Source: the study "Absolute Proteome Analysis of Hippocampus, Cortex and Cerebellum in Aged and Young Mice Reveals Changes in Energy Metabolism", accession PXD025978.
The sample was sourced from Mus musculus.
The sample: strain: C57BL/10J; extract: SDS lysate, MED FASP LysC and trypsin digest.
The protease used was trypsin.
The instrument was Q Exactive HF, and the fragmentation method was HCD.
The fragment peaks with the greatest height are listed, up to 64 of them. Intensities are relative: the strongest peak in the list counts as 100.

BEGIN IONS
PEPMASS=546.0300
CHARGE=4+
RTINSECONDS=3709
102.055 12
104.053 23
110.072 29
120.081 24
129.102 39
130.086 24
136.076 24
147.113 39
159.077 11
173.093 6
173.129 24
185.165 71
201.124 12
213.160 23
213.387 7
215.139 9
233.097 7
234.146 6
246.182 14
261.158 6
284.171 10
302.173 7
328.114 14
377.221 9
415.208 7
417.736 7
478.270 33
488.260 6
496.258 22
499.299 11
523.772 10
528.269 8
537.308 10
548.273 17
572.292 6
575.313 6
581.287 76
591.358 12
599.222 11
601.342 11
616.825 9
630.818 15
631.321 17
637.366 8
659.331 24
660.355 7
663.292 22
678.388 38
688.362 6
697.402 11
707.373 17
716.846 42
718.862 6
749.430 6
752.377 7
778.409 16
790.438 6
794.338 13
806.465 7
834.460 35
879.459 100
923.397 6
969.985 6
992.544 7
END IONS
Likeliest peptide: GRVSVPTHPDDVGDASLTMVK
Estimated confidence: 99%
Mods: none; Calculated mass: 2180.0896 Da; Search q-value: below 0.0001; Organism: Mus musculus; Measured neutral mass: 2180.091 Da; Residues the ladder does not order: G1-V5, P6-T7, P9-D10
Fragment assignments: b11(2+) at 581.287 | b14(2+) at 716.846 | y1 at 147.113 | y1-18 at 129.102 | y6 at 678.388 | b8 at 834.460 | y4 at 478.270 | immonium H at 110.072 | y1-17 at 130.086 | b13(2+) at 659.331 | internal SL-28 at 173.129 | immonium M at 104.053 | b12(2+) 13C at 631.321 | b12(2+) at 630.818 | internal PDD at 328.114 | y2 at 246.182 | internal SL at 201.124 | y5 at 591.358 | internal AS at 159.077 | b7 at 697.402 | b5 at 499.299 | b10(2+) at 523.772 | internal LT at 215.139 | y3 at 377.221 | internal SLT at 302.173 | internal TM at 233.097 | a8 at 806.465 | b8(2+) at 417.736 | y7 at 749.430
Likely also present: VITAFNEGLK (2+), giving b2 at 213.160 | y6 at 707.373 | y7 at 778.409 | y8 at 879.459 | y9 at 992.544